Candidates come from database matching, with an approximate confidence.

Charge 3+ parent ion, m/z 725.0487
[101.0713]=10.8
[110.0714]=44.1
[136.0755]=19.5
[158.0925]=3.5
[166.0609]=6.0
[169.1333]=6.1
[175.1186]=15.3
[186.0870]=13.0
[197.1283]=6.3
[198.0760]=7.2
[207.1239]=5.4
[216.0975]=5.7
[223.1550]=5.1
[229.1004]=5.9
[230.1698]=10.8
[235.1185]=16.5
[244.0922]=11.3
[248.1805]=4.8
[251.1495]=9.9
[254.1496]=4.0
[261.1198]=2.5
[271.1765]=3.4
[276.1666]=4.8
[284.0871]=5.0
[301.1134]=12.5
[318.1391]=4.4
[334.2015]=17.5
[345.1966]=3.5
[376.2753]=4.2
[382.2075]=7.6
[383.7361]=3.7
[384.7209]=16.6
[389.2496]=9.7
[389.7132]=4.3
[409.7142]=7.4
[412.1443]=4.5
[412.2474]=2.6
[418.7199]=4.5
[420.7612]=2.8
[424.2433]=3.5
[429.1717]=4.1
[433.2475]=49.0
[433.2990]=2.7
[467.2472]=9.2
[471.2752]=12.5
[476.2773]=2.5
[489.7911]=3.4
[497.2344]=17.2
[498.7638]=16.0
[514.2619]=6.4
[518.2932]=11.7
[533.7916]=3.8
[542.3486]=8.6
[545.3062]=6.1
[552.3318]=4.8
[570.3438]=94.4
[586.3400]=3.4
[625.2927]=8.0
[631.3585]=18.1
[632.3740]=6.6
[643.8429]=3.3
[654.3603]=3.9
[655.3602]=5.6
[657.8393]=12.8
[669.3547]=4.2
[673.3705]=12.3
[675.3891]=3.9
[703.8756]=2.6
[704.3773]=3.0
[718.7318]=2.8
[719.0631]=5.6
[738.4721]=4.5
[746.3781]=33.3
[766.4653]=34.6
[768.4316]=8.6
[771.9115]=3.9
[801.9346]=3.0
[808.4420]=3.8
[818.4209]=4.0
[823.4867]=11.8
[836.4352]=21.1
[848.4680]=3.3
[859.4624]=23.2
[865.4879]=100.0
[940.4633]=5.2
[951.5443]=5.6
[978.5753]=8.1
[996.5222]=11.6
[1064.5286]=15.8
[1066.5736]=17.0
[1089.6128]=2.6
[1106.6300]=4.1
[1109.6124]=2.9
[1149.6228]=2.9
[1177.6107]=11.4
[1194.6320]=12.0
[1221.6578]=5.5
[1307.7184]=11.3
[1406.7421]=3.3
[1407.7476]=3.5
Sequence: [TMT6plex]-DLQSYPMIHLN[Deamidated]GTGAVAR, very high
Elemental formula: C92[13C]4H154N25[15N]O29S; Theoretical neutral mass: 2172.1200 Da; Bond coverage: 10 of 17; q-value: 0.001; Protein: SufD family Fe-S cluster assembly protein (DQK91_11755, A0A6P1ZIQ2); Protein's organism: Oceanidesulfovibrio marinus; Order not shown by the fragments: L2-Q3, P6-M7, G12-A17
Ion assignments:
175.12 y1
631.36 y7
746.38 y8
859.46 y9
996.52 y10
498.76 y10²⁺
1109.61 y11
669.35 y13²⁺
345.20 b1
586.34 b3
673.37 b4
836.44 b5
1064.53 b7
1177.61 b8
657.84 b9²⁺
158.09 y1-NH3
655.36 b4-H2O
818.42 b5-H2O
808.44 a5
1149.62 a8
216.10 int. GTG
101.07 immonium Q
110.07 immonium H
136.08 immonium Y
230.17 cleaved tag

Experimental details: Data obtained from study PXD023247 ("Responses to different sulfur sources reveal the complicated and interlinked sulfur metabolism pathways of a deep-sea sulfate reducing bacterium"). The specimen is from Oceanidesulfovibrio marinus. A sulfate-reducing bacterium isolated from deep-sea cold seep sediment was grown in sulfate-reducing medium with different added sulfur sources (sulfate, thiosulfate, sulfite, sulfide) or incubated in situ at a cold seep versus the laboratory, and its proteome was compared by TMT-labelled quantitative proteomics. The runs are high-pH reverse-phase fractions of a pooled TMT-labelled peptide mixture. Recorded for this sample: run type: fraction series; strain: CS1; material: cells. The proteins underwent trypsin digestion. Acquisition: HCD on Q Exactive Plus.